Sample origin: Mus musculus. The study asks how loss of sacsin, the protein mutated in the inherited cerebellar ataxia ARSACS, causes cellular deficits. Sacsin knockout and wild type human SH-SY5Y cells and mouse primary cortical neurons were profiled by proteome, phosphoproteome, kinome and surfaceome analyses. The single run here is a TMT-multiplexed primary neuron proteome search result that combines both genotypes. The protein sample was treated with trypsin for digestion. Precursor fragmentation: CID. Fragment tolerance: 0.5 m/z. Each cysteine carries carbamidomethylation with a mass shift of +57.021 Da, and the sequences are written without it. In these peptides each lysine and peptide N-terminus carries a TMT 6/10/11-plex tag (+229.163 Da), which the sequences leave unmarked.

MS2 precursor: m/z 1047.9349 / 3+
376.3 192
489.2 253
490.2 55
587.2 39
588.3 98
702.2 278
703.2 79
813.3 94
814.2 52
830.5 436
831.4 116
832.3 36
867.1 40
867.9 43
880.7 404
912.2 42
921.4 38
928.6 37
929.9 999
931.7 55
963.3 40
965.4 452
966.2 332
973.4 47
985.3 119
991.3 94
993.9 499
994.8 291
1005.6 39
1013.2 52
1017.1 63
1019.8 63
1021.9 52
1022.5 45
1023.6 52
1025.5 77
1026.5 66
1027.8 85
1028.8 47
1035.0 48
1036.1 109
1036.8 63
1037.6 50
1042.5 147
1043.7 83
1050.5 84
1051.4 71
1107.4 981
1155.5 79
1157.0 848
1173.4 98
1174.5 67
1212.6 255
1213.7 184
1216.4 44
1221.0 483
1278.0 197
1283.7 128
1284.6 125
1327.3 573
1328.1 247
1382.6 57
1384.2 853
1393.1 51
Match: REGVCAASLPTTMGVVAGILVQNVLK (confidence 99%)
Mods: only the fixed ones
Molecular formula: C132[13C]8H243N35[15N]2O39S2
Theoretical neutral mass: 3140.7819 Da
Precursor error: +0.3 ppm
Share of listed intensity explained: 78%
Bonds covered: 13 of 25
Protein's organism: Mus musculus
Interpreted peaks: 376.3 [y1], 489.2 [y2], 588.3 [y3], 702.2 [y4], 830.5 [y5], 1042.5 [y7], 1212.6 [y9], 1283.7 [y10], 1382.6 [y11], 973.4 [b7], 1173.4 [b9], 587.2 [b9++], 880.7 [b15++], 929.9 [b16++], 965.4 [b17++], 993.9 [b18++], 1050.5 [b19++], 1107.4 [b20++], 1157.0 [b21++], 1221.0 [b22++], 1278.0 [b23++], 1327.3 [b24++], 1384.2 [b25++], 1025.5 [y7-NH3], 813.3 [b5-H2O or y5-NH3], 985.3 [y17++ or b18-H2O++], 490.2 [y2 13C], 703.2 [y4 13C], 1043.7 [y7 13C], 1174.5 [b9 13C], 1213.7 [y9 13C], 1284.6 [y10 13C]